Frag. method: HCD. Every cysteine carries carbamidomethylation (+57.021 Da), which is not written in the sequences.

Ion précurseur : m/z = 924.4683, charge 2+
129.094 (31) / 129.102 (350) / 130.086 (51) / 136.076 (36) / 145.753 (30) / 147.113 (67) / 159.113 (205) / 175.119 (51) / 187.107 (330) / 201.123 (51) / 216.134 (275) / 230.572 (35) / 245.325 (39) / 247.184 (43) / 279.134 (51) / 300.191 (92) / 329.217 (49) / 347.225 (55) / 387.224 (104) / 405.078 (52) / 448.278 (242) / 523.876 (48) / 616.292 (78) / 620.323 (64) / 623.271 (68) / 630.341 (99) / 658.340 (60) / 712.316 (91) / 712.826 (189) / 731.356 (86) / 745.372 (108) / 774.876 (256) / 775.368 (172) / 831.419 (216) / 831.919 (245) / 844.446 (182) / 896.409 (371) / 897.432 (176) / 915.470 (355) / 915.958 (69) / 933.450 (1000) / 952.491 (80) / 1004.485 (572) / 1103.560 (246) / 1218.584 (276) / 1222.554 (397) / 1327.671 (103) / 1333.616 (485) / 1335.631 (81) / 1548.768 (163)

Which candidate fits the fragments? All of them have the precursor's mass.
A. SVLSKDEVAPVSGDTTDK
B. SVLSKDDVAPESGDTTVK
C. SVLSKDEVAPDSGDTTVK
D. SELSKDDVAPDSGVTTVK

Final answer: B, SVLSKDDVAPESGDTTVK.

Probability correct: 99%
Matched peaks: y9 at 933.45, y10 at 1004.49, y13 at 1333.62, b9 at 915.47, y1-H2O at 129.10, b2 at 187.11, y12 at 1218.58, int. SK at 216.13, y15²⁺ at 774.88, y11 at 1103.56, y16²⁺ 13C at 831.92, y4 at 448.28, y16²⁺ at 831.42, a2 at 159.11, b8 at 844.45, b7 at 745.37, b4 at 387.22, b6 at 630.34, b3 at 300.19, y14²⁺ at 731.36, precursor-NH3²⁺ at 915.96, y1 at 147.11, y6 at 620.32, y3 at 347.23, y1-NH3 at 130.09, int. LS at 201.12, y3-H2O at 329.22